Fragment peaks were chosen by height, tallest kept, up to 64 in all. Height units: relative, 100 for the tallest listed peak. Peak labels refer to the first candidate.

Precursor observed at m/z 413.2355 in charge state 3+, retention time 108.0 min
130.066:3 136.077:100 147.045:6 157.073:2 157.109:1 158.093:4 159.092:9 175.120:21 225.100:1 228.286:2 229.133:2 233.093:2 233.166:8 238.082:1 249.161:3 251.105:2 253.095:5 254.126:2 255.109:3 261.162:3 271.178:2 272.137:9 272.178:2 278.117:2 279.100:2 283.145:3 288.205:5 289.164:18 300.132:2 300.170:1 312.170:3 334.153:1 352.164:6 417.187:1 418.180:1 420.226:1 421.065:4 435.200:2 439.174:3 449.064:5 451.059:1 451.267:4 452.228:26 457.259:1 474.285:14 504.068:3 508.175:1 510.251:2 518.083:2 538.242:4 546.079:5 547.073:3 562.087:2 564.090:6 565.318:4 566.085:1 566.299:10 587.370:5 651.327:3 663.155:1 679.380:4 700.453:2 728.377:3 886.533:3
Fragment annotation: 175.120 [y1+] | 288.205 [y2+] | 474.285 [y3+] | 587.370 [y4+] | 700.453 [y5+] | 886.533 [y6+] | 352.164 [b3+] | 538.242 [b4+] | 651.327 [b5+] | 157.109 [y1-H2O+] | 158.093 [y1-NH3+] | 271.178 [y2-NH3+] | 457.259 [y3-NH3+] | 229.133 [y3-NH3++] | 334.153 [b3-H2O+] | 510.251 [a4+] | 439.174 [int DHW] | 159.092 [imm W]
Candidates:
  VDHWLLWLR, probability 0.99
Molecular formula: C61H88N16O12; Calculated monoisotopic mass: 1236.6768 Da; Precursor mass error: +6.4 ppm; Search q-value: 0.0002; Source protein: RRM domain-containing protein (A0A8R2ANX3); Order taken from the database: V1-H3

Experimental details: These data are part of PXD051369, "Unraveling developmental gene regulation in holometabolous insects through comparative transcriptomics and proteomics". The sample material stems from Bombyx mori. The digesting enzyme was trypsin. Measured on Orbitrap Exploris 480 (HCD).